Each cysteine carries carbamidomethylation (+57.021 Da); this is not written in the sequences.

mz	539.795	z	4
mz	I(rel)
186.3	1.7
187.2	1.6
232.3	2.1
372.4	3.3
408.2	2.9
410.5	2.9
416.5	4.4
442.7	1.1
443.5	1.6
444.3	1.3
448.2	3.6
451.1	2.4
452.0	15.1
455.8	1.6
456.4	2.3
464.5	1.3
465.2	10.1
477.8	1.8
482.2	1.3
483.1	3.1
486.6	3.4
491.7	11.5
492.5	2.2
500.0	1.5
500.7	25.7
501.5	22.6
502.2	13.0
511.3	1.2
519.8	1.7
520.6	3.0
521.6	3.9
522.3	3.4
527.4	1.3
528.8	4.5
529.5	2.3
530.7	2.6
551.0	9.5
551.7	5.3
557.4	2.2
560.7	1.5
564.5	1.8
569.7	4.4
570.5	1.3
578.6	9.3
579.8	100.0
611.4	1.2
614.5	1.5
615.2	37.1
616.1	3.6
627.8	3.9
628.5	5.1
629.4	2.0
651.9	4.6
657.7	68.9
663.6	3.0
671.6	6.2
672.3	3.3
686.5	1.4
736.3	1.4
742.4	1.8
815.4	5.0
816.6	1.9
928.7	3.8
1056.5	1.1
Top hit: SVGKANEELAGVVAEVQKN(+0.98)GR (highly likely); SVGKANEELAGVVAEVQ(+0.98)KNGR (less likely)
Mods: deamidation on N19
Theoretical neutral mass: 2155.1233 Da
Intensity explained: 70%
Cleavages seen: 11 of 20
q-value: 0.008
Peaks accounted for (best match): 232.3 -> y2, 372.4 -> b4, 408.2 -> b8^2, 452.0 -> y8^2, 465.2 -> b9^2, 491.7 -> b10-NH3^2 or b10-H2O^2, 500.7 -> b10^2, 528.8 -> b11^2, 551.0 -> y10^2, 557.4 -> b6, 578.6 -> b12^2, 579.8 -> y11^2, 615.2 -> y12^2, 627.8 -> b13^2, 657.7 -> y19^3, 663.6 -> b14^2, 671.6 -> y13^2, 815.4 -> b8, 816.6 -> b8 isotope

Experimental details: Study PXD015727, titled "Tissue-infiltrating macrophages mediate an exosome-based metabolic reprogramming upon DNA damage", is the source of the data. The specimen is from Mus musculus. Sample details: run type: fraction series; material: bone marrow-derived macrophage conditioned medium; medium: serum-free medium; time: 24 hours culture; extract: SDS-PAGE gel slices, in-gel trypsin digest. Enzymatic digestion was performed using trypsin. Spectra from LTQ Orbitrap. The fragment scans are low resolution (about ±0.5 m/z).